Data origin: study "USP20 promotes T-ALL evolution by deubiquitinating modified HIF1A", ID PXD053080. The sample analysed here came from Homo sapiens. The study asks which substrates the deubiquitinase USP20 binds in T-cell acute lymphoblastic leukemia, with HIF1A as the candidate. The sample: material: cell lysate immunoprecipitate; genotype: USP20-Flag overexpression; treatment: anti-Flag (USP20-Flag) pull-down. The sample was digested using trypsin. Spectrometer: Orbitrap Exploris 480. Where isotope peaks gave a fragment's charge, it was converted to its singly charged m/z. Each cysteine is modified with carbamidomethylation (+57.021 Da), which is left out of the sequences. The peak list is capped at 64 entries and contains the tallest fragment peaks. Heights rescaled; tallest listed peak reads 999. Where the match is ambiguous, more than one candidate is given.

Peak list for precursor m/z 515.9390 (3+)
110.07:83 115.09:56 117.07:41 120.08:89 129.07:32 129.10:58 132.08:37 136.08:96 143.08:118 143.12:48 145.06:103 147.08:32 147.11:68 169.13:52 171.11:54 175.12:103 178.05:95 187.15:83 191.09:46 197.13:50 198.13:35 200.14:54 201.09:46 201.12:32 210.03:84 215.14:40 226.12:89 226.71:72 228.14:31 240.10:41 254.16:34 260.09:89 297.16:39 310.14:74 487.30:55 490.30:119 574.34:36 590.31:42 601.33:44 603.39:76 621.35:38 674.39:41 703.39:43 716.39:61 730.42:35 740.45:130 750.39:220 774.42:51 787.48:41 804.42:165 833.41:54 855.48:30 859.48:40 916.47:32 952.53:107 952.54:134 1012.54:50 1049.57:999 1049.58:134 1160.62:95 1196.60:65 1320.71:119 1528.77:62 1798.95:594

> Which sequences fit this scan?
PQAAEPPDHLTITR [99%]

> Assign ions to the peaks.
* 175.12 = y1
* 490.30 = y4
* 603.39 = y5
* 740.45 = y6
* 855.48 = y7
* 952.53 = y8
* 1049.57 = y9
* 1320.71 = y12
* 226.12 = b2
* 297.16 = b3
* 1160.62 = y10-H2O
* 198.13 = a2
* 310.14 = int. PPD
* 110.07 = Imm-H

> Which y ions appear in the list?
y1, y4, y5, y6, y7, y8, y9 and y12.